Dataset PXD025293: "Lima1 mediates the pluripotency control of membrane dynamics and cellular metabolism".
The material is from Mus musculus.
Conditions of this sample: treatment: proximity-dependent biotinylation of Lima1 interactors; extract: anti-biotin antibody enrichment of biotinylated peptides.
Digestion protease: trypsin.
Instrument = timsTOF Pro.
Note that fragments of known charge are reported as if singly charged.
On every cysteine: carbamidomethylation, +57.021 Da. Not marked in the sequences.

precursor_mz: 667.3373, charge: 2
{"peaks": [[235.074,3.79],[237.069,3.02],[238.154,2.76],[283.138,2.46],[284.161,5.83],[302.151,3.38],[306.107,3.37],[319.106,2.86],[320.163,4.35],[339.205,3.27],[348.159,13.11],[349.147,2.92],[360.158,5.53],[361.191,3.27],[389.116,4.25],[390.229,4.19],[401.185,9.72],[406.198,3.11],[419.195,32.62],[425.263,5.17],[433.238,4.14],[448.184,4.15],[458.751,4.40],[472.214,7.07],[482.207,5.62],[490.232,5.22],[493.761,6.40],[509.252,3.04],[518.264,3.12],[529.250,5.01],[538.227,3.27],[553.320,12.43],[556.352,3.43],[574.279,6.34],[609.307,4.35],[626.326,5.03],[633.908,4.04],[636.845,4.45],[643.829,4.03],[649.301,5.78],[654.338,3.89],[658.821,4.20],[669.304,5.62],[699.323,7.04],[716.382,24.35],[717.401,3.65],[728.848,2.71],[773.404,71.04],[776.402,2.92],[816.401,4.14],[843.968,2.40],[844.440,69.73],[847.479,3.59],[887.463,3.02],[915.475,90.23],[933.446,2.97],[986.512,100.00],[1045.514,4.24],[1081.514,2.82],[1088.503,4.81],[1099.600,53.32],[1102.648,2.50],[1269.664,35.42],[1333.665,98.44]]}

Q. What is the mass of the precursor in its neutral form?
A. Using (m/z − 1.00728) × 2, the mass is 1332.660 Da.

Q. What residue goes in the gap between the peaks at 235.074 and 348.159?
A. Gap 113.085: leucine or isoleucine (L/I), residue mass 113.084.

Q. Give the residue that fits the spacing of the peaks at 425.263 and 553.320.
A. The residue matching the gap of 128.057 is glutamine (Q), residue mass 128.059.

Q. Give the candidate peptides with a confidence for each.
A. SM[Oxidation]IAAAGYQHIR [very high]

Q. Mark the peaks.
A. 235.07 is b2 | 284.16 is b3-CH4SO | 320.16 is a3 | 348.16 is b3 | 349.15 is int(GYQ) | 401.19 is b4-H2O | 419.20 is b4 | 425.26 is y3 | 490.23 is b5 | 493.76 is y9++ | 553.32 is y4 | 658.82 is prec-NH3++ | 716.38 is y5 | 773.40 is y6 | 844.44 is y7 | 915.48 is y8 | 986.51 is y9 | 1099.60 is y10 | 1333.67 is prec

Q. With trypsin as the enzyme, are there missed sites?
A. Zero missed sites.

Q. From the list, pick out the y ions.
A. y3, y4, y5, y6, y7, y8, y9 and y10.